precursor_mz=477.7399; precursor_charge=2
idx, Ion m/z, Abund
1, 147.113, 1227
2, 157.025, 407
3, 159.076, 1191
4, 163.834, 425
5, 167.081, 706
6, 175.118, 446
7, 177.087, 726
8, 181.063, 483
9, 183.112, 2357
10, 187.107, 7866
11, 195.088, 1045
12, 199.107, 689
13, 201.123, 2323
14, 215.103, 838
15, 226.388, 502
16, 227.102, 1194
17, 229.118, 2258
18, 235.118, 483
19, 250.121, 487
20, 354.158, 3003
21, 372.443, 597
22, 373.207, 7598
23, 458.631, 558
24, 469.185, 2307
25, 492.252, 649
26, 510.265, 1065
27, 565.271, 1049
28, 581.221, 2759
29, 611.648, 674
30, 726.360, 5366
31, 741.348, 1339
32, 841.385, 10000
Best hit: LDCLHPEK, secure
Mods: none; Elemental formula: C41H67N11O13S; Precursor error: +1.3 ppm; Intensity explained: 61%; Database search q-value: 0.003; From protein: Serine/threonine-protein kinase/endoribonuclease IRE1 (ERN1, O75460); Taxon: Homo sapiens; Peptide ends: one end was not made by the enzyme; Order not fixed by the main ion series: C3-L4, P6-E7
Assigned peaks: 147.11 y1 | 373.21 y3 | 510.27 y4 | 726.36 y6 | 841.39 y7 | 229.12 b2 | 492.25 y4-H2O | 201.12 a2 | 199.11 internal PE-CO | 227.10 internal PE | 235.12 internal HP | 354.16 internal CLH | 469.19 internal DCLH

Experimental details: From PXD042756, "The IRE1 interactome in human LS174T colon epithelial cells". Species: Homo sapiens. Sample conditions: strain: LS174T; material: colon epithelial cell line. Proteins were digested with trypsin. Acquired on Q Exactive. Multiply charged fragments may be listed at their singly charged m/z, since the data were charge-deconvoluted.